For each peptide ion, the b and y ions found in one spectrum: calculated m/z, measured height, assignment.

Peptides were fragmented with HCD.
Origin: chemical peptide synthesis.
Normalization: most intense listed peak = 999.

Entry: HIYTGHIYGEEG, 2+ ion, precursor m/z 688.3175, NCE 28
205.08	200	y2
251.15	919	b2
334.12	130	y3
355.17	649	b6 2+
411.72	350	b7 2+
414.21	170	b3
493.25	310	b8 2+
521.76	290	b9 2+
554.21	260	y5
572.28	539	b5
586.28	999	b10 2+
650.80	859	b11 2+
667.29	100	y6
709.34	539	b6
822.43	430	b7
962.42	100	y9
985.49	150	b8
1125.48	839	y10
1238.57	130	y11

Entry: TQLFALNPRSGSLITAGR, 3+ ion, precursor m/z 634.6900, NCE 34
175.12	70	y1
230.11	390	b2
343.20	80	b3
404.23	20	y4
517.31	20	y5
557.82	110	y11 2+
614.84	120	y12 2+
671.38	170	y13 2+
706.90	390	y14 2+
774.45	10	y8
780.44	779	y15 2+
836.98	999	y16 2+
861.48	30	y9
901.01	20	y17 2+

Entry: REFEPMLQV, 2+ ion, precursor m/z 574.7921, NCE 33
118.09	50	y1
246.14	100	y2
281.63	30	b4 2+
330.16	280	b5 2+
359.23	20	y3
433.22	30	b3
562.26	500	b4
659.31	110	b5
790.36	999	b6
903.44	420	b7
1031.50	90	b8